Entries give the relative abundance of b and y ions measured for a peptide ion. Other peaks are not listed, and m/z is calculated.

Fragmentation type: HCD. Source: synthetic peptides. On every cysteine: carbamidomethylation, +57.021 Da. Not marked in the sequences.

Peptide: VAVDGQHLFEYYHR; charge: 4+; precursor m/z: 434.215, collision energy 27
m=171.1128 i=26 [b2+]
m=175.1190 i=7 [y1+]
m=238.1242 i=1 [y3++]
m=312.1779 i=7 [y2+]
m=319.6559 i=4 [y4++]
m=450.5510 i=4 [y10+++]
m=457.7114 i=1 [y6++]
m=475.2412 i=11 [y3+]
m=488.8933 i=8 [y11+++]
m=514.2534 i=1 [y7++]
m=521.9161 i=9 [y12+++]
m=545.5952 i=2 [y13+++]
m=582.7829 i=16 [y8++]
m=638.3045 i=17 [y4+]
m=646.8122 i=2 [y9++]
m=675.3229 i=29 [y10++]
m=732.8364 i=100 [y11++]
m=767.3471 i=10 [y5+]
m=782.3706 i=7 [y12++]
m=914.4155 i=20 [y6+]
m=1027.4996 i=8 [y7+]
m=1164.5585 i=3 [y8+]

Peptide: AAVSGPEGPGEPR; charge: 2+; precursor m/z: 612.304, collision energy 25
m=143.0815 i=9 [b2+]
m=242.1499 i=22 [b3+]
m=272.1717 i=35 [y2+]
m=329.1819 i=17 [b4+]
m=386.2034 i=13 [b5+]
m=401.2143 i=2 [y3+]
m=419.7063 i=25 [y8++]
m=448.2170 i=21 [y9++]
m=458.2358 i=1 [y4+]
m=491.7331 i=46 [y10++]
m=541.2673 i=44 [y11++]
m=555.2885 i=19 [y5+]
m=576.7858 i=5 [y12++]
m=612.2988 i=100 [b7+]
m=669.3203 i=5 [b8+]
m=741.3526 i=2 [y7+]
m=838.4053 i=50 [y8+]
m=895.4268 i=43 [y9+]
m=952.4371 i=12 [b11+]
m=982.4589 i=59 [y10+]
m=1081.5272 i=5 [y11+]

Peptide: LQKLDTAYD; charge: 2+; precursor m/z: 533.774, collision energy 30
m=134.0448 i=66 [y1+]
m=242.1499 i=34 [b2+]
m=297.1081 i=100 [y2+]
m=370.2449 i=6 [b3+]
m=385.7240 i=8 [b7++]
m=467.2556 i=8 [b8++]
m=483.3289 i=8 [b4+]
m=598.3559 i=12 [b5+]
m=770.4407 i=84 [b7+]
m=825.3989 i=48 [y7+]
m=933.5040 i=8 [b8+]
m=953.4575 i=12 [y8+]